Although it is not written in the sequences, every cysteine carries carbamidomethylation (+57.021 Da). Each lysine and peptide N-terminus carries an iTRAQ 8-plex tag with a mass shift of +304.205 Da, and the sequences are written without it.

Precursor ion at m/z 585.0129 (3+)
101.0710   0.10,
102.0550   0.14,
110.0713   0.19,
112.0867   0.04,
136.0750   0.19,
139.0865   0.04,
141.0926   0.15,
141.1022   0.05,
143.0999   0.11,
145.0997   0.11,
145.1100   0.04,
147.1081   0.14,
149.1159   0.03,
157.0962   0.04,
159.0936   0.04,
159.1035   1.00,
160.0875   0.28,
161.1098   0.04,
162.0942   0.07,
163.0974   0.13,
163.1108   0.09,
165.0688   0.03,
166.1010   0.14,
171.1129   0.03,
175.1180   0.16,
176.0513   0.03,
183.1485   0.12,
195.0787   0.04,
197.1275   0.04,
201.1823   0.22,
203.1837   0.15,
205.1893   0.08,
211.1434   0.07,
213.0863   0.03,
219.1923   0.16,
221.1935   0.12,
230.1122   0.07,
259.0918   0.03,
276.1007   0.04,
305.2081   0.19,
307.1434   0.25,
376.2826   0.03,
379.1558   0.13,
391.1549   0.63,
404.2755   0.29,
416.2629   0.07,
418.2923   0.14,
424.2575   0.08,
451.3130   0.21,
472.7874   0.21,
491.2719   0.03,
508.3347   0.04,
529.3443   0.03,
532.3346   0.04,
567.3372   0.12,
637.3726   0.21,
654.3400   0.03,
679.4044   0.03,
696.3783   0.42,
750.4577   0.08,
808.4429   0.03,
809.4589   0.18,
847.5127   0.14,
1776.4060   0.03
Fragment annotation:
* 451.3130 = y1 +K
* 637.3726 = y3 +GE
* 750.4577 = y4 +L
* 847.5127 = y5 +P
* 424.2575 = y5^2+
* 472.7874 = y6^2+ +P
* 404.2755 = b1 +V
* 567.3372 = b2 +Y
* 696.3783 = b3 +E
* 809.4589 = b4 +L
* 376.2826 = a1
* 102.0550 = E immonium
* 136.0750 = Y immonium
* 305.2081 = intact tag
Suggested sequence: VYELPPLGEK (0.99)
Calculated monoisotopic mass: 1752.0283 Da
Precursor mass error: -6.5 ppm
Matched intensity: 30%
Protein: Aldehyde-alcohol dehydrogenase (MAE_49340, B0JW13)
Taxon: Microcystis aeruginosa
Observed mass: 1752.017 Da

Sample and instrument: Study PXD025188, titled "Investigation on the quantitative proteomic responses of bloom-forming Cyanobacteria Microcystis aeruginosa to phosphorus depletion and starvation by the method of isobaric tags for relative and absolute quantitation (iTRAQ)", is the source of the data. Sampled organism(s): Microcystis aeruginosa. Conditions of this sample: strain: FACHB-905; material: cells; medium: BG-11 with varied phosphorus; time: 7 days; mixed conditions: phosphorus 5.4 mg/L (2 replicates), 0.054 mg/L (3 replicates), 0 mg/L (3 replicates); fraction: SCX fraction 10. Digestion: trypsin. Setup: Q Exactive HF, HCD.